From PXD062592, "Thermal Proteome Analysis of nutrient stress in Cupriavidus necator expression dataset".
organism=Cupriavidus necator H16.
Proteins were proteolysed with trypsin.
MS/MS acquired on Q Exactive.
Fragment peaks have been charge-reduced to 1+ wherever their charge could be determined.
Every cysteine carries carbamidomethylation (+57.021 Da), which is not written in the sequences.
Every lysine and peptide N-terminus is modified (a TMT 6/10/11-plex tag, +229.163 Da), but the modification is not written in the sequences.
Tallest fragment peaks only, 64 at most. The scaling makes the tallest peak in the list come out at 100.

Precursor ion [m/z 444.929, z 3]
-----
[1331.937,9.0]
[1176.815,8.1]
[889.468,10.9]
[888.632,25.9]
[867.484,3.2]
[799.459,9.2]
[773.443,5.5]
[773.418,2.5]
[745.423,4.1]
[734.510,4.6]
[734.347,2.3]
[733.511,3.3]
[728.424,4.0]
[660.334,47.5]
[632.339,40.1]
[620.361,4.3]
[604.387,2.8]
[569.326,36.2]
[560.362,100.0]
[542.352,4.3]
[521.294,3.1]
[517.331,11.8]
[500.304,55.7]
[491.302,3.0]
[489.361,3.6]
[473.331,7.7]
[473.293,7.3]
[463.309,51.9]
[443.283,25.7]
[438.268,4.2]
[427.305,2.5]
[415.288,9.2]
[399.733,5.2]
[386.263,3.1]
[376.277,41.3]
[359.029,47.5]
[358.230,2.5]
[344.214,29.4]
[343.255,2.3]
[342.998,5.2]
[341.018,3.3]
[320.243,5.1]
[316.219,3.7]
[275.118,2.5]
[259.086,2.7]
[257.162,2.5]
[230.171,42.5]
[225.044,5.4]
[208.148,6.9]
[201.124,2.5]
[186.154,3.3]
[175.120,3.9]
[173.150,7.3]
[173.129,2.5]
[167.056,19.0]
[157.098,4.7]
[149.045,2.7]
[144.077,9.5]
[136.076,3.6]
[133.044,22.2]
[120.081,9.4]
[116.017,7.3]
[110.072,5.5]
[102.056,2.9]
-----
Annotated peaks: 133.044 imm(C(cam)); 157.098 internal VG; 230.171 cleaved tag; 316.219 a1; 344.214 b1; 376.277 y1; 415.288 a2; 443.283 b2; 463.309 y2; 500.304 b3; 542.352 y3-H2O; 560.362 y3; 632.339 a4; 660.334 b4; 745.423 a5; 773.418 b5
Best hit: NVGCIPSK
Assignment confidence: 0.99
Formula: C52[13C]8H103N13[15N]2O16S
Monoisotopic mass: 1331.7637 Da
Share of listed intensity explained: 58%
Bond coverage: 7 of 7
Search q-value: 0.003
Residues the ladder does not order: none